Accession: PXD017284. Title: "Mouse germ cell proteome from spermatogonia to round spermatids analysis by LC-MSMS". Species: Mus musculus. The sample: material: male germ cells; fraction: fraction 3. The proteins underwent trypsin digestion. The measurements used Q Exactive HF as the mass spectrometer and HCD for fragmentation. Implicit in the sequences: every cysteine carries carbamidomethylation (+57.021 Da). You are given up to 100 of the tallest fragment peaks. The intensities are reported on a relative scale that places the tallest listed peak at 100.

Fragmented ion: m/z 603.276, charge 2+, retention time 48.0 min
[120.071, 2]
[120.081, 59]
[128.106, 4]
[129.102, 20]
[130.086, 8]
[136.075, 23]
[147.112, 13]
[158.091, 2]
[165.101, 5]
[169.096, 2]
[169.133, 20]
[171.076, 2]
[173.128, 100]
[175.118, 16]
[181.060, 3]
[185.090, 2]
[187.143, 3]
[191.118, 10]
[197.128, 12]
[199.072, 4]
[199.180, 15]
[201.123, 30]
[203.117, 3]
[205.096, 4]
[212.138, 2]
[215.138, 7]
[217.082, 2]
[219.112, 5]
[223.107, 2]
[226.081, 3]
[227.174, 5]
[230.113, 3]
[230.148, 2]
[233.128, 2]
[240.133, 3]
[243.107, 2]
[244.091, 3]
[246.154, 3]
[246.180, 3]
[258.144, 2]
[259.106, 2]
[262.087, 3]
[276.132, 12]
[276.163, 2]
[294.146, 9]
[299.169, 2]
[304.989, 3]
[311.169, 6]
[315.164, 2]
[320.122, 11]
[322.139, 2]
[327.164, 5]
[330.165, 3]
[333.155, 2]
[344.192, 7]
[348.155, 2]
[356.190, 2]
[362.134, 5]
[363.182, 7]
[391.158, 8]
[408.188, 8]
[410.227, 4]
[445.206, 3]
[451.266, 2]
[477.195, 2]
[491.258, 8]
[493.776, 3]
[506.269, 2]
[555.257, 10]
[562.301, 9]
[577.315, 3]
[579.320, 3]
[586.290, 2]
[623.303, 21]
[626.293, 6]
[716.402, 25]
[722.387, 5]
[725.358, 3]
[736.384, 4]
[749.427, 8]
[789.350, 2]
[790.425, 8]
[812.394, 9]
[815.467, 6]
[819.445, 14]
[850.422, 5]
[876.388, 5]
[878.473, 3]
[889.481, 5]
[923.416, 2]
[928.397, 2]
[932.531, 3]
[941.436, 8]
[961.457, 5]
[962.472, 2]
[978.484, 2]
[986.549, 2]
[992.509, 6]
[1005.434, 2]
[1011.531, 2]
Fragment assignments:
147.112,y1+ +K
294.146,y2+ +M[Oxidation]
408.188,y3+ +N
555.257,y4+ +F
626.293,y5+ +A
789.350,y6+ +Y
876.388,y7+ +S
1005.434,y8+ +E
201.123,b2+ +SL
330.165,b3+ +E
129.102,y1-H2O+
130.086,y1-NH3+
230.148,y2-CH4SO+
344.192,y3-CH4SO+
391.158,y3-NH3+
491.258,y4-CH4SO+
725.358,y6-CH4SO+
812.394,y7-CH4SO+
941.436,y8-CH4SO+
173.128,a2+
322.139,internal-SYA
333.155,internal-AFN
120.081,F immonium
136.075,Y immonium
Candidate: SLESYAFNM[Oxidation]K (confident)
Mods: oxidation on M9 | Molecular formula: C53H80N12O18S | Bonds covered: 8 of 9 | Measured neutral mass: 1204.537 Da | Cleavage: one end was not made by the enzyme